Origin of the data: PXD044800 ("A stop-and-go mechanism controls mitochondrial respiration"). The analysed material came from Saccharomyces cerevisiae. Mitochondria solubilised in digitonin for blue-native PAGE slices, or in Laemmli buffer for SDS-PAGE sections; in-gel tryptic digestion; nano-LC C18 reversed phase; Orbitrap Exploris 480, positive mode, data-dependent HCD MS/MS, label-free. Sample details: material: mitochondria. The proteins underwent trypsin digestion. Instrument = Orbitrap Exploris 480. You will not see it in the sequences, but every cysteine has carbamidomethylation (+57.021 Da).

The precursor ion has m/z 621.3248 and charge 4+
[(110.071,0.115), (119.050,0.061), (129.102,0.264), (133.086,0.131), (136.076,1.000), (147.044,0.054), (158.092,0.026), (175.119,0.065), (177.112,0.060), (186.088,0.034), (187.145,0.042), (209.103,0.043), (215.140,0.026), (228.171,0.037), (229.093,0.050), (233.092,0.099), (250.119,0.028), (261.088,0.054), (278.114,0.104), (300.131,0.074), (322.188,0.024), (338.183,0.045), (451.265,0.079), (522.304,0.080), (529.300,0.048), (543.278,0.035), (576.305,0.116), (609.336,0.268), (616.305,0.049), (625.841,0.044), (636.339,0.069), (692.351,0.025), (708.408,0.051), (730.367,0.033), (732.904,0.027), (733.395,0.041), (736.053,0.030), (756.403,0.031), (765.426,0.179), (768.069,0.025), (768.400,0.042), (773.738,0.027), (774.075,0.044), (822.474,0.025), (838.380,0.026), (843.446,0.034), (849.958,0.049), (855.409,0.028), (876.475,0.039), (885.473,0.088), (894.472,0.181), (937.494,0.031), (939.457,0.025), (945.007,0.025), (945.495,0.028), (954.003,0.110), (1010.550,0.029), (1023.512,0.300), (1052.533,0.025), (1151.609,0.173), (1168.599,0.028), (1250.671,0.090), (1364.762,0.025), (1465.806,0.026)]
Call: YNNAIHAAYTIVKEEGVSALYR
Estimated probability: 99%
PTMs: none
Chemical formula: C112H172N30O34
Error: +2.0 ppm
Intensity explained: 75%
Protein's organism: Saccharomyces cerevisiae
Observed mass: 2481.270 Da
Interpreted peaks: 136.076 imm. Y | 1023.512 y9 | 609.336 y5 | 894.472 y8 | 765.426 y7 | 1151.609 y10 | 576.305 y10++ | 110.071 imm. H | 954.003 y17++ | 278.114 b2 | 1250.671 y11 | 885.473 y16++ | 522.304 y4 | 451.265 y3 | 300.131 internal NNA | 636.339 y17+++ | 175.119 y1 | 261.088 b2-NH3 | 708.408 y6 | 229.093 internal NN | 849.958 y15++ | 338.183 y2 | 625.841 y11++ | 774.075 y21+++ isotope | 209.103 internal HA | 187.145 internal TI-CO | 228.171 internal VK | 186.088 internal NA | 1010.550 y18++ | 855.409 b8 | 250.119 a2 | 945.495 y17-NH3++ | 732.904 y13++ | 773.738 y21+++ | 215.140 internal TI | 158.092 y1-NH3 | 838.380 b8-NH3 | 945.007 y17-H2O++ | 322.188 internal AIH